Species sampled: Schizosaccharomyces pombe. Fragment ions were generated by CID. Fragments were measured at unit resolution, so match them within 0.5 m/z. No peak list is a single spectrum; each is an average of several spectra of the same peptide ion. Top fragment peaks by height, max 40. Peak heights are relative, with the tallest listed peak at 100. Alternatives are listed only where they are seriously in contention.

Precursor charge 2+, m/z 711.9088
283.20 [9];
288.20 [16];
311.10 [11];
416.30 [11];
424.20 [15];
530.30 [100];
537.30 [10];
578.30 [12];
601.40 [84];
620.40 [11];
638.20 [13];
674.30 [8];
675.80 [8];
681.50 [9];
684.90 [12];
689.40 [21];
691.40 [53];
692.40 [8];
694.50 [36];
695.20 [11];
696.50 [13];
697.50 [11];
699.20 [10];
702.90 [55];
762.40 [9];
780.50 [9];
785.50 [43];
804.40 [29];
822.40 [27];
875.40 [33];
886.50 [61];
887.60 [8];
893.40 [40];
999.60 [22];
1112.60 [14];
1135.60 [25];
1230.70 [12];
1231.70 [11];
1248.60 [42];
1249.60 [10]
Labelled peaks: 283.20 (a2), 288.20 (y2), 311.10 (b2), 416.30 (y3), 424.20 (b3), 530.30 (y4), 537.30 (b4), 601.40 (y5), 620.40 (b5-H2O), 638.20 (b5), 691.40 (b6-H2O), 692.40 (b6-H2O 13C), 702.90 (parent-H2O²⁺), 785.50 (y7), 804.40 (b7-H2O), 822.40 (b7), 875.40 (b8-H2O), 886.50 (y8), 887.60 (y8 13C), 893.40 (b8), 999.60 (y9), 1112.60 (y10), 1135.60 (b10), 1230.70 (b11-H2O), 1248.60 (b11), 1249.60 (b11 13C)
Assignment: YFLLTAIANQLR (prob. 99%)
Molecular formula: C67H107N17O17 | Monoisotopic mass: 1421.8031 Da | Bond coverage: 9 of 11 | Organism: Schizosaccharomyces pombe | Stretches of unproven order: Y1-F2, A6-I7